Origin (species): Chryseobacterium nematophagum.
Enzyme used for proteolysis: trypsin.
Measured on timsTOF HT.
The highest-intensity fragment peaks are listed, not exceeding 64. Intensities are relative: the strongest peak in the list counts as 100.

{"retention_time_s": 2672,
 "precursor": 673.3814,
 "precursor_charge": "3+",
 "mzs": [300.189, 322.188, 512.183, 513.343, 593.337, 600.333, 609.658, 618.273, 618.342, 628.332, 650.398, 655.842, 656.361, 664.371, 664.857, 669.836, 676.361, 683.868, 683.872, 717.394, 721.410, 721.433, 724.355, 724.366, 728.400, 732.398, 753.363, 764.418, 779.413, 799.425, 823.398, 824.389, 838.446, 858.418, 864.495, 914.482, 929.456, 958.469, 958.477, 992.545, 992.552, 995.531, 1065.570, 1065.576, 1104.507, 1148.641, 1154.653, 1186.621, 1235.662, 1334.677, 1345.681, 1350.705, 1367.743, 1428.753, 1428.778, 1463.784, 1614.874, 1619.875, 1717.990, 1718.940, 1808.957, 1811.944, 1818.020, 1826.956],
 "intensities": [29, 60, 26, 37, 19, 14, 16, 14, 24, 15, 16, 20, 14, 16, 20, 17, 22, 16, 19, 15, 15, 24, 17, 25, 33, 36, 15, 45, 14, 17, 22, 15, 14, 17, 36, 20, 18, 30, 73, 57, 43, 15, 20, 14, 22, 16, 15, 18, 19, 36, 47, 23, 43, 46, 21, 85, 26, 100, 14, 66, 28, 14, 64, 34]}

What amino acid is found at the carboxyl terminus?
K (lysine).

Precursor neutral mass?
Taking the proton mass 1.00728 off the m/z and then multiplying by 3 gives 2017.122 Da.

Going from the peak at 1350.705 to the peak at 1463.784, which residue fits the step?
It works out to 113.079, which fits leucine or isoleucine (L/I) (residue mass 113.084).

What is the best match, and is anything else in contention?
TVVVGVLDSGVQVDHPGLVK
Confidence: 99%

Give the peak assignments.
  300.19 b(3)
  513.34 y(5)
  618.34 y(12) 2+
  650.40 y(6)
  732.40 y(14) 2+
  864.50 y(8)
  992.55 y(9)
  1148.64 y(11)
  1154.65 b(12)
  1235.66 y(12)
  1350.71 y(13)
  1463.78 y(14)
  1619.88 y(16)
  1718.94 y(17)
  1818.02 y(18)

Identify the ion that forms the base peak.
The ion y(16) accounts for m/z 1619.875: the last 16 residues (GVLDSGVQVDHPGLVK), charge 1+.

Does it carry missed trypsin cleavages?
None present.